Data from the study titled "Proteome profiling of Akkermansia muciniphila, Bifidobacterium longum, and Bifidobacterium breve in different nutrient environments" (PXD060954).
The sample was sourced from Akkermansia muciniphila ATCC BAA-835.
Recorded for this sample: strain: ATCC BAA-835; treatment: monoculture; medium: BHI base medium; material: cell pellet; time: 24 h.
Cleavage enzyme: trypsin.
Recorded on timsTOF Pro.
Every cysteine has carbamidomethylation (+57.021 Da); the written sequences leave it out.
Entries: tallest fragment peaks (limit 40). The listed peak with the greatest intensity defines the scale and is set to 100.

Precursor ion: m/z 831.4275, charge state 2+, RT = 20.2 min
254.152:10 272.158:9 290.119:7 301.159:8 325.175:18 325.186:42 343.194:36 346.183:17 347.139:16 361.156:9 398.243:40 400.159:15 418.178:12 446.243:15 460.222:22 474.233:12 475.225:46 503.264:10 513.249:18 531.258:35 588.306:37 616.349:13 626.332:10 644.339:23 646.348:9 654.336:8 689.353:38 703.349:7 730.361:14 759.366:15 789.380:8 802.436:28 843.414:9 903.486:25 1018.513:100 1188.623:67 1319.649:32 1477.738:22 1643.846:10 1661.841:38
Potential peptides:
1. ALSAMGIDTLTLENGR, 99%
Formula: C69H120N20O25S
Calculated monoisotopic mass: 1660.8454 Da
Error: -3.0 ppm
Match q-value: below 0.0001
Precursor neutral mass: 1660.840 Da
Stretches of unproven order: A1-L2, N14-R16
Fragment ions:
254.15 → b3-H2O
272.16 → b3
325.19 → b4-H2O
343.19 → b4
346.18 → y3
446.24 → a5
474.23 → b5
475.23 → y4
503.26 → a6
513.25 → b6-H2O
531.26 → b6
588.31 → y5
616.35 → a7
626.33 → b7-H2O
644.34 → b7
689.35 → y6
730.36 → y14-H2O++
759.37 → b8
802.44 → y7
903.49 → y8
1018.51 → y9
1188.62 → y11
1319.65 → y12
1477.74 → y14
1661.84 → parent